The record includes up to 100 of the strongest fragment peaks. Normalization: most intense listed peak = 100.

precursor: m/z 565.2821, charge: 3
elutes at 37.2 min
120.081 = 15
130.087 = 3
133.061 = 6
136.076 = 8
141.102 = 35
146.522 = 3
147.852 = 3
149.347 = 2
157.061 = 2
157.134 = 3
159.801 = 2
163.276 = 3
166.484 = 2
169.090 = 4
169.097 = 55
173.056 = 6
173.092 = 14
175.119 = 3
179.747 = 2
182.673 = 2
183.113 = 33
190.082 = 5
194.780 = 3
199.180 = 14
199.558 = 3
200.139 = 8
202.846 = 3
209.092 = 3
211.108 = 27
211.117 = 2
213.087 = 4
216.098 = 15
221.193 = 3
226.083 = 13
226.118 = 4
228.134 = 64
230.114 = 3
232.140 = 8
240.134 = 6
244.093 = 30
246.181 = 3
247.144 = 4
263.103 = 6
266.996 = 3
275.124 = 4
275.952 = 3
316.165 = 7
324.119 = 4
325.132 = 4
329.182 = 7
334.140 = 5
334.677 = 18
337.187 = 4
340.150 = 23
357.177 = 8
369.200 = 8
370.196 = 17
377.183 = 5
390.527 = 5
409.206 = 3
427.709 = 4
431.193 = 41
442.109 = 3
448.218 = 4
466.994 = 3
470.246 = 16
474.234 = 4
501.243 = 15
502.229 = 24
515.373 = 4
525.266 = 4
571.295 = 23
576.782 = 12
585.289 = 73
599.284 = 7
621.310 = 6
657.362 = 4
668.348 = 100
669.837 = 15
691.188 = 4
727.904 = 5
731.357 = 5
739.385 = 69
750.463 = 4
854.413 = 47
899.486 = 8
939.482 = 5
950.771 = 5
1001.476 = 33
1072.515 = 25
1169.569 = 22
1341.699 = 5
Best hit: LNEPAPAFDAPTTHGR (confident)
Elemental formula: C74H112N22O24
Intensity explained: 76%
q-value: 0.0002
Protein: Peroxiredoxin (THSYN_19150, A0A2K8UB96)
Neutral mass: 1692.824 Da
Annotated peaks:
175.12	y1
232.14	y2
369.20	y3
470.25	y4
571.30	y5
668.35	y6
334.68	y6++
739.39	y7
370.20	y7++
854.41	y8
427.71	y8++
1001.48	y9
501.24	y9++
1072.52	y10
1169.57	y11
585.29	y11++
228.13	b2
357.18	b3
525.27	b5
211.11	b2-NH3
340.15	b3-NH3
200.14	a2
329.18	a3
141.10	int(PA-CO)
169.10	int(PA)
216.10	int(NE-CO)
226.08	int(NE-H2O)
240.13	int(APA)
244.09	int(NE)
263.10	int(FD)
316.17	int(PAF)
334.14	int(AFD)
337.19	int(PAPA)
431.19	int(PAFD)
502.23	int(PAFDA)
599.28	int(PAPAFD)
120.08	F immonium

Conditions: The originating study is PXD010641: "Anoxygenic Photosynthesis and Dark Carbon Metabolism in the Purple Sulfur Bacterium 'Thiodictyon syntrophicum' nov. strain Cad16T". This sample is of Candidatus Thiodictyon syntrophicum str. Cad16 origin. Experimental condition: strain: Cad16T; genome: GCA_002813775.1; material: cells from in situ dialysis bag culture; medium: autotrophic Pfennig's medium II; setting: Lake Cadagno chemocline, in situ. Proteolysis: trypsin. Which instrument and fragmentation? Q Exactive and HCD.